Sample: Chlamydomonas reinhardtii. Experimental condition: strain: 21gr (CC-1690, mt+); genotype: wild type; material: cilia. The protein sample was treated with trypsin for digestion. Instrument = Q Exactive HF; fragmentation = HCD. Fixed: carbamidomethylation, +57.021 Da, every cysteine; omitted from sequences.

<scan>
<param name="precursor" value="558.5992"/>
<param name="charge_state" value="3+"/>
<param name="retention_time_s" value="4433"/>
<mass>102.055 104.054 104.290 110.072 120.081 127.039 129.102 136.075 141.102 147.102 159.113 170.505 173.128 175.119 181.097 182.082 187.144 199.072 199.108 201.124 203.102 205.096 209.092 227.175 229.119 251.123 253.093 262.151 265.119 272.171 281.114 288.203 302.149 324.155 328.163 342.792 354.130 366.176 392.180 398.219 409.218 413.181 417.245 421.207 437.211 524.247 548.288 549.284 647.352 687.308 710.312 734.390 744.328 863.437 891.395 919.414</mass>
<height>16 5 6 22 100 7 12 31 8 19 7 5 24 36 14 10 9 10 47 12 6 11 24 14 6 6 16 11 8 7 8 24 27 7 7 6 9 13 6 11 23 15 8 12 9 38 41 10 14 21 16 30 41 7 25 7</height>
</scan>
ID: HDLATGDTESVMELR
Confidence in the match: confident, 99%
Theoretical neutral mass: 1672.7726 Da; Precursor mass error: +1.9 ppm; Intensity explained: 27%; Bonds covered: 11 of 14; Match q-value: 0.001; Source protein: NACHT domain-containing protein (CHLRE_17g723450v5, A0A2K3CQG1); Position in protein: 1253-1267; Organism: Chlamydomonas reinhardtii; Observed mass: 1672.776 Da; Order not fixed by the main ion series: H1-D2, T5-D7
Peak annotations: y1+ 175.12 | y2+ 288.20 | y3+ 417.25 | y4+ 548.29 | y5+ 647.35 | y6+ 734.39 | y7+ 863.44 | b2+ 253.09 | b3+ 366.18 | b4+ 437.21 | b7+ 710.31 | E immonium 102.06 | M immonium 104.05 | H immonium 110.07
Probably co-isolated: EPFGYDFSR/2 at m/z 559.25, with y2+ 262.15 | y3+ 409.22 | y4+ 524.25 | y5+ 687.31 | y6+ 744.33 | y7+ 891.40